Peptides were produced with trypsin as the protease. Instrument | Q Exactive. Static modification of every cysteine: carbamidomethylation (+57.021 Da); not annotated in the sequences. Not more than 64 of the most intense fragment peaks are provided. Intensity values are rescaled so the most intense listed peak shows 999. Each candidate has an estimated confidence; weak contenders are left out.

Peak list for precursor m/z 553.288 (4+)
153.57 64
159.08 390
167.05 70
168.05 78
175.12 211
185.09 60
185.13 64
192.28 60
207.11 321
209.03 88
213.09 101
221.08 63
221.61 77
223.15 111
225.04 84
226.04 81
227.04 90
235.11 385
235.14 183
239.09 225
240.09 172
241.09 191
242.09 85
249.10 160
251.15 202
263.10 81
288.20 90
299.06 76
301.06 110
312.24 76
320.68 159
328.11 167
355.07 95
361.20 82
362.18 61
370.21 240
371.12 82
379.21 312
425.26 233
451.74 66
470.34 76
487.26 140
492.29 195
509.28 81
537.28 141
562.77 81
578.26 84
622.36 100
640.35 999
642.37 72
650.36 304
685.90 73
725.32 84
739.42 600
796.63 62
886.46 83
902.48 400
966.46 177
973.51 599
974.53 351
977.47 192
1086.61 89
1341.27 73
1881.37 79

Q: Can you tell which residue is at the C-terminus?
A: The residue is arginine (R).

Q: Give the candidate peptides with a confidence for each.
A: SALQHLPDDFIAYVSQHLR
Estimated confidence: 0.99
Runners-up: none found

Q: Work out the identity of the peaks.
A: 175.12 [y1] | 288.20 [y2] | 425.26 [y3] | 640.35 [y5] | 320.68 [y5++] | 739.42 [y6] | 370.21 [y6++] | 902.48 [y7] | 451.74 [y7++] | 973.51 [y8] | 487.26 [y8++] | 159.08 [b2] | 537.28 [b5] | 650.36 [b6] | 977.47 [b9] | 562.77 [b10++] | 361.20 [y6-H2O++] | 509.28 [a5] | 622.36 [a6] | 185.09 [internal PD-CO] | 185.13 [internal AL] | 207.11 [internal AY-CO] | 213.09 [internal PD] | 223.15 [internal HL-CO] | 235.11 [internal AY] | 251.15 [internal HL] | 263.10 [internal DF] | 328.11 [internal PDD] | 379.21 [internal LQH] | 492.29 [internal LQHL]

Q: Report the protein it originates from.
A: TnsA endonuclease (NITMOv2_0120, A0A0K2G6K3), residues 189 to 207.

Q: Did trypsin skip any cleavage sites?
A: No.

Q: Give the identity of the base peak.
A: m/z 640.35 is due to y5, that is, the last 5 residues (SQHLR), charge 1+.